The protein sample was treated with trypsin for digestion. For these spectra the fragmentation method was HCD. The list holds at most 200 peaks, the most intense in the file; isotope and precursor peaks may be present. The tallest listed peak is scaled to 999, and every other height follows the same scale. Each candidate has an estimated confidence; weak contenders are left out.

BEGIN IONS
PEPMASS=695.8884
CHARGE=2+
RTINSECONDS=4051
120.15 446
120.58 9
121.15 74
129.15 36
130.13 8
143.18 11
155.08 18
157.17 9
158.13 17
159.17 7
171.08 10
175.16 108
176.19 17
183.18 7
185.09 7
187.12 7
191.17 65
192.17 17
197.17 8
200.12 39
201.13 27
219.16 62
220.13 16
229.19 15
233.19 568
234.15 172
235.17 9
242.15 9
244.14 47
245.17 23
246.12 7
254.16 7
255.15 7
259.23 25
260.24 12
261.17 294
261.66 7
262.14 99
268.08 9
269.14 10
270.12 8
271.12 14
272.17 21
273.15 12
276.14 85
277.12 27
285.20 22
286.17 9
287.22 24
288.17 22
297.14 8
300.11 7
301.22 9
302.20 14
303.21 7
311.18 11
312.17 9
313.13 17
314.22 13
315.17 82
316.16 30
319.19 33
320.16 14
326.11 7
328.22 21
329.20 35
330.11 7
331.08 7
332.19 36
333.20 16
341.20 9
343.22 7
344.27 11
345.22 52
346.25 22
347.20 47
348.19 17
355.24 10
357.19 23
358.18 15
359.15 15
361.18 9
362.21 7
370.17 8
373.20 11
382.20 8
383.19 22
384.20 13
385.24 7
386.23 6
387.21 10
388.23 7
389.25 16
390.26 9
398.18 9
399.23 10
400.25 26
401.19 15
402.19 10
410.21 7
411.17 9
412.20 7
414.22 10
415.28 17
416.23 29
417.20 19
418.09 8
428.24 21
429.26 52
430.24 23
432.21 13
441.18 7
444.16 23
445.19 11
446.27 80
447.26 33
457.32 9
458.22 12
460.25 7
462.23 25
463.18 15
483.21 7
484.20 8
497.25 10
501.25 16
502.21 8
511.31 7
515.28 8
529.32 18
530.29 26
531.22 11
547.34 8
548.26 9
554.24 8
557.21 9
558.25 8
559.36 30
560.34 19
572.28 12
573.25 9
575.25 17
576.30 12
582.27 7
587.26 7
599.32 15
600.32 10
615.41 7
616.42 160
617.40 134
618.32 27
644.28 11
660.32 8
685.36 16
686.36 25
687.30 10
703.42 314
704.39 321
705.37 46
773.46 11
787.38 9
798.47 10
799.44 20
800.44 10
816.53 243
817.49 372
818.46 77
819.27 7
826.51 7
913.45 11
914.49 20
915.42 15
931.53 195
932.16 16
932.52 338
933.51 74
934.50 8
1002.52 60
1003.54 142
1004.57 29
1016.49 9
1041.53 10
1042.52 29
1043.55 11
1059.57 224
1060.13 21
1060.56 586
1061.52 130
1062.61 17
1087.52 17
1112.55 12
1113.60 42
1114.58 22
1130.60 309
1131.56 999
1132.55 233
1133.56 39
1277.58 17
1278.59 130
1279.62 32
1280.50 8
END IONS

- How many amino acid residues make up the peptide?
  Residue count: 14.

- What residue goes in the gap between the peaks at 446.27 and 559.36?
  Observed difference: 113.09. Matching residue: leucine or isoleucine (L/I). Residue mass: 113.08.

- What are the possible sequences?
  - IFAGADLSGITGIR - 0.99

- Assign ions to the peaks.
  b2 at 261.17, b3 at 332.19, b3 iso1 at 333.20, y3 at 345.22, y8-NH3^2 at 400.25, y4-NH3 at 429.26, y4 at 446.27, b5 at 460.25, y11^2 at 530.29, y5 at 559.36, y7-NH3 at 686.36, y7 at 703.42, y8-H2O at 798.47, y8-NH3 at 799.44, y8-NH3 iso1 at 800.44, y8 at 816.53, y9-NH3 at 914.49, y9 at 931.53, y11-H2O at 1041.53, y11-NH3 at 1042.52, y11 at 1059.57, y12-NH3 at 1113.60, y12-NH3 iso1 at 1114.58, y12 at 1130.60

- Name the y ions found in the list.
  y3, y4, y5, y7, y8, y9, y11 and y12.

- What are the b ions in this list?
  b2, b3 and b5.